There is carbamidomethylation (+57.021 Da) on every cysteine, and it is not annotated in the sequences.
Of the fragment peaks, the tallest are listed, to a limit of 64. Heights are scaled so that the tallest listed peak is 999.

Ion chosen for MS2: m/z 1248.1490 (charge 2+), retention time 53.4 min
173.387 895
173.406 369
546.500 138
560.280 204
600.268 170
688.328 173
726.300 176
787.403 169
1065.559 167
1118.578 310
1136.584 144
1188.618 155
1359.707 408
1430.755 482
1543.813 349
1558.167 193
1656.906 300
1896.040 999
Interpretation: GDGAADLPAALLALGATMVVQGPSGSR
Estimated confidence: 0.90
PTMs: none
Chemical formula: C106H179N31O36S
Mass error: -0.6 ppm
Matched intensity: 67%
Backbone bonds with an ion: 9 of 26
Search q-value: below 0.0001
Source protein: Carbon monoxide dehydrogenase medium chain (cutM1, A0A0D8FX23)
Location: 118-144
Species: Ferrimicrobium acidiphilum
Observed mass: 2494.283 Da
Cleavage: one end was not made by the enzyme
Order not shown by the fragments: G1-L7, P8-A10, L14-A16, T17-V19, G22-R27
Peaks accounted for: y6 = 560.280, y7 +Q = 688.328, y8 +V = 787.403, y11 +TMV = 1118.578, y14 +LGA = 1359.707, y15 +A = 1430.755, y16 +L = 1543.813, y17 +L = 1656.906, y20 +PAA = 1896.040, b7 = 600.268, b12 = 1065.559, b13 +A = 1136.584

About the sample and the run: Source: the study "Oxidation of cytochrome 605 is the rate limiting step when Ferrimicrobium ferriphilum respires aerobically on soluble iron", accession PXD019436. The sample was taken from Ferrimicrobium acidiphilum DSM 19497. Proteins were proteolysed with trypsin. Setup: Orbitrap Fusion, HCD.